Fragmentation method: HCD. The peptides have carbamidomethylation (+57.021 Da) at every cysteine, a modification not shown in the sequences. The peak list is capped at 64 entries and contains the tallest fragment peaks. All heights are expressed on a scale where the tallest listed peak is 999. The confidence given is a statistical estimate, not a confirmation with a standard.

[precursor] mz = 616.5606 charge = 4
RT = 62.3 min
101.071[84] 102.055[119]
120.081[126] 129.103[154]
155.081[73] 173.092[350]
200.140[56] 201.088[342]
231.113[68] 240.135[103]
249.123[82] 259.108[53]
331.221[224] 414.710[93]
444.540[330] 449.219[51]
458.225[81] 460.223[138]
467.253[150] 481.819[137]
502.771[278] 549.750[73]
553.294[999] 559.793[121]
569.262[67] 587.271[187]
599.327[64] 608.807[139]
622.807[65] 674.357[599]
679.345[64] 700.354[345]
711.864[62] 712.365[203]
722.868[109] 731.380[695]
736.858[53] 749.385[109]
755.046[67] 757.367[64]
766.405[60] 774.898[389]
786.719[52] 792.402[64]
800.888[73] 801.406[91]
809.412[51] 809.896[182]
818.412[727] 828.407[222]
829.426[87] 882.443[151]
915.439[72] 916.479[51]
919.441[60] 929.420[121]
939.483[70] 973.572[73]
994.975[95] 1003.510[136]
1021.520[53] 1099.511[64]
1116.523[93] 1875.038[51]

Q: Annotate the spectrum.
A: 331.221 (y2), 467.253 (y8++), 502.771 (y9++), 553.294 (y10++), 674.357 (y12++), 731.380 (y13++), 774.898 (y14++), 818.412 (y15++), 882.443 (y16++), 1003.510 (y18++), 755.046 (y20+++), 201.088 (b2), 458.225 (b4), 587.271 (b5), 700.354 (b6), 828.407 (b7), 414.710 (b7++), 915.439 (b8), 1116.523 (b10), 599.327 (y5-NH3), 916.479 (y8-NH3), 608.807 (y11-H2O++), 722.868 (y13-NH3++), 809.412 (y15-H2O++), 809.896 (y15-NH3++), 569.262 (b5-H2O), 449.219 (b8-H2O++), 173.092 (a2), 101.071 (imm(Q)), 102.055 (imm(E))

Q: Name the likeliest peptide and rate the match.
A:
  AEEKEIQSSNLETAMSVIGDRR: confident

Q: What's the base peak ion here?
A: The peak at m/z 553.294 comes from y10++, that is, the last 10 residues (TAMSVIGDRR), charge 2+.